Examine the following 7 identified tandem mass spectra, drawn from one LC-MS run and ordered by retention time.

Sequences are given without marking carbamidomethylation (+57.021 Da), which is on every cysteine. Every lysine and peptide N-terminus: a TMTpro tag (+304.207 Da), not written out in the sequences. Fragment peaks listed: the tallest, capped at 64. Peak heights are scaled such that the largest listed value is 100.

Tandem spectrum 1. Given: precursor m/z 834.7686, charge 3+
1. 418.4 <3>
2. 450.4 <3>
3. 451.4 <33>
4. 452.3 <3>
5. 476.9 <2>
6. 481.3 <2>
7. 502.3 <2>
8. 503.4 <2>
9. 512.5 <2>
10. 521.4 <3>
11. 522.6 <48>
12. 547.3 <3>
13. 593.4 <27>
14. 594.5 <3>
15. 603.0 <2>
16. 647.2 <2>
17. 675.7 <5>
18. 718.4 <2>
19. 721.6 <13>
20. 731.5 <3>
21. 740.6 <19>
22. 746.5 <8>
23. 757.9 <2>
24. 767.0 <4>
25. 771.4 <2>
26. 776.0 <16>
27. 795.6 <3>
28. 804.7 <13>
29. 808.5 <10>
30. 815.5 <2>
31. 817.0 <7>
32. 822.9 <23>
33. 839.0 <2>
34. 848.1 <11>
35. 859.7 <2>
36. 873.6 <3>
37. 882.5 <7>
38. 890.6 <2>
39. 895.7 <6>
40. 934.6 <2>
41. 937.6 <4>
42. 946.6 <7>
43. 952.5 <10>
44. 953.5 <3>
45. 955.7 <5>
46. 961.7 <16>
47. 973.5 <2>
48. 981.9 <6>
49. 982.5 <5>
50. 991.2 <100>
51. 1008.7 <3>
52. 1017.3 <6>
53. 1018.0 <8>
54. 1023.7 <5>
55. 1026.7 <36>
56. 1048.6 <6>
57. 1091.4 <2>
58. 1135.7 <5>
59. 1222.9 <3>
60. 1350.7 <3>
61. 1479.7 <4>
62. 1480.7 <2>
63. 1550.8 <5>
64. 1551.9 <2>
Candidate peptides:
  LEQASGASSSQEAGSSQAAK - 0.99
Mods: only the fixed ones
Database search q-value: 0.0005
From protein: tRNA-splicing endonuclease subunit Sen34 (TSEN34, Q9BSV6)
Protein positions: 127-146
Explained peaks: 418.4 b1 | 451.4 y1 | 452.3 y1 isotope | 512.5 y8 2+ | 522.6 y2 | 547.3 b2 | 593.4 y3 | 594.5 y3 isotope | 721.6 y4 | 731.5 b12-H2O 2+ | 740.6 b12 2+ | 746.5 b4 | 767.0 b13-H2O 2+ | 776.0 b13 2+ | 795.6 b14-H2O 2+ | 804.7 b14 2+ | 808.5 y5 | 815.5 b5-H2O | 848.1 b15 2+ | 873.6 b6-NH3 | 882.5 b16-H2O 2+ | 890.6 b6 | 895.7 y6 | 934.6 y7-H2O | 946.6 b17-H2O 2+ | 952.5 y7 | 953.5 y7 isotope | 955.7 b17 2+ | 961.7 b7 | 991.2 b18 2+ | 1023.7 y8 | 1026.7 b19 2+ | 1048.6 b8 | 1222.9 b10 | 1350.7 b11 | 1479.7 b12 | 1480.7 b12 isotope | 1550.8 b13 | 1551.9 b13 isotope

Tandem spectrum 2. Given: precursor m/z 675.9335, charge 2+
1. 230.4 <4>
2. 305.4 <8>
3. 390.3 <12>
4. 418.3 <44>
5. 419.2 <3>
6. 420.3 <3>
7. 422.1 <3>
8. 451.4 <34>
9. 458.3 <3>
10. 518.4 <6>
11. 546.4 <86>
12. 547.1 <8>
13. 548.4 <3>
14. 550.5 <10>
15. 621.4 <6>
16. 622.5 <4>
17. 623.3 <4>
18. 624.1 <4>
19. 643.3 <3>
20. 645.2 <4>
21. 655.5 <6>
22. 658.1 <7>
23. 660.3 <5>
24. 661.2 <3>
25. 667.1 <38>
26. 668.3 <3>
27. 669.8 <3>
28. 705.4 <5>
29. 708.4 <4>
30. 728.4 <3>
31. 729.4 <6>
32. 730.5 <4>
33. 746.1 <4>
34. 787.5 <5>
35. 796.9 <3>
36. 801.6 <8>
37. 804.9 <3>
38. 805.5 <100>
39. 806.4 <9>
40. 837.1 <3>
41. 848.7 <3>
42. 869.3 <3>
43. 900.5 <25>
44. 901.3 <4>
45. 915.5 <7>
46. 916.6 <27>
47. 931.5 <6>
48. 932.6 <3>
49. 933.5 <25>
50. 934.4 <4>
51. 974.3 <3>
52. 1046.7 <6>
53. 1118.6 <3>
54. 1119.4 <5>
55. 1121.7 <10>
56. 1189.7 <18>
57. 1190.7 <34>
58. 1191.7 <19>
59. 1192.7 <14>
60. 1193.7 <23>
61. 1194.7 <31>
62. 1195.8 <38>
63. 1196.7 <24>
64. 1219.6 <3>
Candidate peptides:
  LQPSAVK - 0.99
Mods: only the fixed ones
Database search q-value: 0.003
From protein: Thyroid receptor-interacting protein 11 (TRIP11, Q15643)
Protein positions: 360-366
Explained peaks: 390.3 a1 | 418.3 b1 | 419.2 b1 isotope | 451.4 y1 | 518.4 a2 | 546.4 b2 | 550.5 y2 | 621.4 y3 | 643.3 b3 | 667.1 p-H2O 2+ | 708.4 y4 | 787.5 y5-H2O | 801.6 b5 | 805.5 y5 | 806.4 y5 isotope | 900.5 b6 | 901.3 b6 isotope | 915.5 y6-H2O | 916.6 y6-NH3 | 933.5 y6 | 934.4 y6 isotope

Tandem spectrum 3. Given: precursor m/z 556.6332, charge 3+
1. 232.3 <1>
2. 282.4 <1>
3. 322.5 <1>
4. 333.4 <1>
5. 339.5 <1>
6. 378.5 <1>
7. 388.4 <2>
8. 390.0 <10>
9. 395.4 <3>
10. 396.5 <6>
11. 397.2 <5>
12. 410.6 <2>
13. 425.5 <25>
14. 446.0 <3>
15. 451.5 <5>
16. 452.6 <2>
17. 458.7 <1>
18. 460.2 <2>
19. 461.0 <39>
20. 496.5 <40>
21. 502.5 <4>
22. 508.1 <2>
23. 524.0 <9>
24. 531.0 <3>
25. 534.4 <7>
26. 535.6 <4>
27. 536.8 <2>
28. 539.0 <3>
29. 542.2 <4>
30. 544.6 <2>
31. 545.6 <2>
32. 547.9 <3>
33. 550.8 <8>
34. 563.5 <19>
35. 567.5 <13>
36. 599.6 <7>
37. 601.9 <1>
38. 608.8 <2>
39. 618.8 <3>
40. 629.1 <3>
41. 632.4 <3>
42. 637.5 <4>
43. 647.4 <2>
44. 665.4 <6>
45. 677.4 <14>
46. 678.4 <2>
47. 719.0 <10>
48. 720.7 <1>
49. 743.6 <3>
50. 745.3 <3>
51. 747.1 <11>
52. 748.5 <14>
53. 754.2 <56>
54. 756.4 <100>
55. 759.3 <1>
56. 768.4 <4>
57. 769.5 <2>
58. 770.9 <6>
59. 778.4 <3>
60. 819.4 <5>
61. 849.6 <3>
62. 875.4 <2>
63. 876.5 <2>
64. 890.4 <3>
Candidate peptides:
  CSILAAANPAYGR - 0.99
Mods: only the fixed ones
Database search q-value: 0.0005
From protein: DNA replication licensing factor MCM7 (MCM7, P33993)
Protein positions: 482-494
Explained peaks: 390.0 b4 2+ | 395.4 y3 | 425.5 b5 2+ | 446.0 y9 2+ | 461.0 b6 2+ | 496.5 b7 2+ | 502.5 y10 2+ | 550.8 p-H2O 3+ | 563.5 y5 | 665.4 b3 | 677.4 y6 | 678.4 y6 isotope | 719.0 b11 2+ | 748.5 y7 | 778.4 b4 | 819.4 y8 | 849.6 b5 | 890.4 y9

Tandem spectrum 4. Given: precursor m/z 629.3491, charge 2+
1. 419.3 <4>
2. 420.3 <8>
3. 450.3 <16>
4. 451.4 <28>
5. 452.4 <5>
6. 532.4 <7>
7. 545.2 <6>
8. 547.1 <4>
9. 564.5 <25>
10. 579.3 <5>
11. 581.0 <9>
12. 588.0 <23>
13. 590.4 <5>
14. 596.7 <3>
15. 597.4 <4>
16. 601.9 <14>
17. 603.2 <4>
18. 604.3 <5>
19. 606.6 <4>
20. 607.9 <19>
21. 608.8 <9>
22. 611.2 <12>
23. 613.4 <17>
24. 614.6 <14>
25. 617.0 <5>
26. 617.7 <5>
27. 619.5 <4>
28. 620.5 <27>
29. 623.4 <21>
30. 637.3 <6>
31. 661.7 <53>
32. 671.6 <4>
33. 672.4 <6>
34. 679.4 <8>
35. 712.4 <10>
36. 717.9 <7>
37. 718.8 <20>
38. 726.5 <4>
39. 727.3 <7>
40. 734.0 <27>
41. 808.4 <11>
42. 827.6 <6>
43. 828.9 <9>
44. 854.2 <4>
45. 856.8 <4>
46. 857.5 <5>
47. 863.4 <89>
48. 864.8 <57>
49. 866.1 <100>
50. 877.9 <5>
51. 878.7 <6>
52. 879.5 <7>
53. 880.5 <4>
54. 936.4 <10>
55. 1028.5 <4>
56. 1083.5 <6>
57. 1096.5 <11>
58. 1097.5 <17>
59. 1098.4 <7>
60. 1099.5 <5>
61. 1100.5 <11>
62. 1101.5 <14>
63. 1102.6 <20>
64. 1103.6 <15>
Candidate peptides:
  NLFEQFR - 0.90
Mods: only the fixed ones
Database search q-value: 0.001
Explained peaks: 419.3 b1 | 420.3 y6 2+ | 450.3 y3 | 532.4 b2 | 579.3 y4 | 620.5 p-H2O 2+ | 679.4 b3 | 726.5 y5 | 808.4 b4 | 936.4 b5 | 1083.5 b6

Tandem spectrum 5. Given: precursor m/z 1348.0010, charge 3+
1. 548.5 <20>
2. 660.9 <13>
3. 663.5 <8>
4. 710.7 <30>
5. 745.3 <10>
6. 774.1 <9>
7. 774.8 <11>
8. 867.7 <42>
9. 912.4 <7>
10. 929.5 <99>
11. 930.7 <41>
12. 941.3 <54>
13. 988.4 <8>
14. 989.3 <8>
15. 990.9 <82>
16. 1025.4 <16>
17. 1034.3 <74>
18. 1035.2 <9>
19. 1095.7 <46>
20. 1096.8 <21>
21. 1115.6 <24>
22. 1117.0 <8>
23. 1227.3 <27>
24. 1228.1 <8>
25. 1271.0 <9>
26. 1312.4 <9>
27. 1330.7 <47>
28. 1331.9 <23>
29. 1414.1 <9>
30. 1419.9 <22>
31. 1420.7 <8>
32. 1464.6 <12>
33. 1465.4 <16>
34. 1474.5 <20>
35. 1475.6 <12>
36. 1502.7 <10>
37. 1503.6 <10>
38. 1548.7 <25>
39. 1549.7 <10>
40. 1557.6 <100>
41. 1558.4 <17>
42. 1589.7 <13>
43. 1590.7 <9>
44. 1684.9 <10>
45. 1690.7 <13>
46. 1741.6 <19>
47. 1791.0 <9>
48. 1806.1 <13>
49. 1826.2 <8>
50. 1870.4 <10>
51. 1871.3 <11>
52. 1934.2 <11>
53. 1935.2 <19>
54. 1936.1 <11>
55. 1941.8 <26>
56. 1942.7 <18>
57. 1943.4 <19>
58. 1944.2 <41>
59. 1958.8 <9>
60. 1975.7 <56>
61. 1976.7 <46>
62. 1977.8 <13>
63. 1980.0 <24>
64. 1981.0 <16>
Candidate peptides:
  SATVKPGAVGAGEFVSPCESGDNTGEPSALEEQR - 0.99
Mods: only the fixed ones
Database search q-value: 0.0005
From protein: TP53-binding protein 1 (TP53BP1, Q12888)
Protein positions: 1686-1719
Explained peaks: 548.5 b5 2+ | 660.9 b8 2+ | 663.5 b4 | 710.7 b9 2+ | 745.3 y6 | 774.8 b11 2+ | 867.7 b13 2+ | 912.4 y8-NH3 | 929.5 y8 | 930.7 y8 isotope | 941.3 b14 2+ | 988.4 y18 2+ | 990.9 b15 2+ | 1034.3 b16 2+ | 1095.7 b5 | 1096.8 b5 isotope | 1115.6 y10 | 1227.3 b19 2+ | 1271.0 b20 2+ | 1312.4 y25 2+ | 1330.7 y12 | 1414.1 b23 2+ | 1419.9 b9 | 1464.6 b24 2+ | 1474.5 y29 2+ | 1502.7 y14 | 1503.6 y14 isotope | 1557.6 b26 2+ | 1589.7 y15 | 1590.7 y15 isotope | 1684.9 b29 2+ | 1690.7 y30 2+ | 1741.6 b30 2+ | 1806.1 b31 2+ | 1826.2 y33 2+ | 1870.4 b32 2+ | 1958.8 y18-NH3 | 1975.7 y18 | 1976.7 y18 isotope | 1980.0 b15 | 1981.0 b15 isotope

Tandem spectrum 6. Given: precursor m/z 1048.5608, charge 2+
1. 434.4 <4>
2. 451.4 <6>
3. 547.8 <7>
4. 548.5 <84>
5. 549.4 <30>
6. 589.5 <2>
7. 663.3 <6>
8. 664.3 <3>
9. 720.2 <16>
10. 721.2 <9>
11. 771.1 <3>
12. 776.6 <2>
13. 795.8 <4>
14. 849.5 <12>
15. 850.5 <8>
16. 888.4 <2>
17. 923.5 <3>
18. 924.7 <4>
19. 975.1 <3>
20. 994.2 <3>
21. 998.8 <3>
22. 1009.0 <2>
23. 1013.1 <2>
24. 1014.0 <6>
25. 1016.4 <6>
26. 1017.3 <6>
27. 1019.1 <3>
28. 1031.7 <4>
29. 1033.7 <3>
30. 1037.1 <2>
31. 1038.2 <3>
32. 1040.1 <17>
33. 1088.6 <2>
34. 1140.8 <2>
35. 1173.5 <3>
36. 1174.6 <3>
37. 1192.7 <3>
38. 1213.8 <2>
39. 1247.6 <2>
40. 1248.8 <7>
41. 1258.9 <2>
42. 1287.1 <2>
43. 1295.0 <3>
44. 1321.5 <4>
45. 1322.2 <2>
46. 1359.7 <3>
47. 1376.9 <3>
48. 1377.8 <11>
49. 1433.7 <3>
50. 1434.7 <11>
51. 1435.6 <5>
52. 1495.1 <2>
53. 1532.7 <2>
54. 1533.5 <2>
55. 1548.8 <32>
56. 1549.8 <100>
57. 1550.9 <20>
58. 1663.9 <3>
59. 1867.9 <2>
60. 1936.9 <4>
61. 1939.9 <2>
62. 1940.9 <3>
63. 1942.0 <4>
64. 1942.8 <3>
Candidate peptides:
  EGGGDEPLNFLDPK - 0.99
Mods: only the fixed ones
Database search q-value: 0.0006
From protein: RRP12-like protein (RRP12, Q5JTH9)
Protein positions: 1111-1124
Explained peaks: 451.4 y1 | 548.5 y2 | 549.4 y2 isotope | 663.3 y3 | 664.3 y3 isotope | 720.2 b5 | 721.2 b5 isotope | 776.6 y4 | 849.5 b6 | 850.5 b6 isotope | 923.5 y5 | 1173.5 b9 | 1174.6 b9 isotope | 1376.9 y9 | 1433.7 b11 | 1548.8 y11 or b12

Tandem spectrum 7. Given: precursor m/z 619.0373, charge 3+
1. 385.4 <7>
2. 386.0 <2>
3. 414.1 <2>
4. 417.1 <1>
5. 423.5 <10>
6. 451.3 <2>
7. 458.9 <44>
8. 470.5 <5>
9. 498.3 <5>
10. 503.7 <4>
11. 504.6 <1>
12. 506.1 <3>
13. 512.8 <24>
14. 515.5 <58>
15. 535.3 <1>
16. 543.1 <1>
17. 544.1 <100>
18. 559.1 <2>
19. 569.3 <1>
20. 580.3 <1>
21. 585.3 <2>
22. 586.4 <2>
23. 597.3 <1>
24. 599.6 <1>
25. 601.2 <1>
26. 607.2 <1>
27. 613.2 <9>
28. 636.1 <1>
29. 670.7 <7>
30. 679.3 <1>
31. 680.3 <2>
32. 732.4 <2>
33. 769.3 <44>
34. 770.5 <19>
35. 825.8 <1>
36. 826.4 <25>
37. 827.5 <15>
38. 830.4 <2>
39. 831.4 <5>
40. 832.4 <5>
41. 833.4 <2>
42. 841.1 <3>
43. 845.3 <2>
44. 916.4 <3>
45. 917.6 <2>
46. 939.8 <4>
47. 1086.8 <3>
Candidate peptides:
  ALDAGLALGPSSPLLR - 0.90
Mods: only the fixed ones
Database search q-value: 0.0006
From protein: BLOC-2 complex member HPS6 (HPS6, Q86YV9)
Protein positions: 652-667
Explained peaks: 385.4 y7 2+ | 423.5 b6 2+ | 458.9 b7 2+ | 470.5 y9 2+ | 498.3 y4 | 515.5 b8 2+ | 544.1 b9 2+ | 613.2 p-H2O 3+ | 769.3 y7 | 770.5 y7 isotope | 826.4 y8 | 827.5 y8 isotope | 841.1 b15 2+ | 916.4 b7 | 917.6 b7 isotope | 939.8 y9 | 1086.8 b9

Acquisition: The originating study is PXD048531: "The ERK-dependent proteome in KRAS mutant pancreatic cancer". Organism: Homo sapiens. The study maps ERK-dependent protein and phosphosite changes in KRAS mutant pancreatic cancer cell lines treated with the selective ERK1/2 inhibitor SCH772984 or DMSO for 1 and 24 h. Each cell line forms one TMTpro 16-plex set (quadruplicates per condition and time), fractionated by high-pH reversed phase and analysed for global proteome and Fe-NTA/TiO2-enriched phosphoproteome. Sample details: material: cultured cells; health: pancreatic ductal adenocarcinoma (KRAS mutant); extract: total peptides (global proteome); multiplexed conditions: SCH772984 1 uM vs vehicle (DMSO), 1 h and 24 h; fraction: 15. For digestion, trypsin was used. Fragmentation by CID; spectra measured on Orbitrap Fusion Lumos. Expect fragment mass errors of up to 0.5 m/z.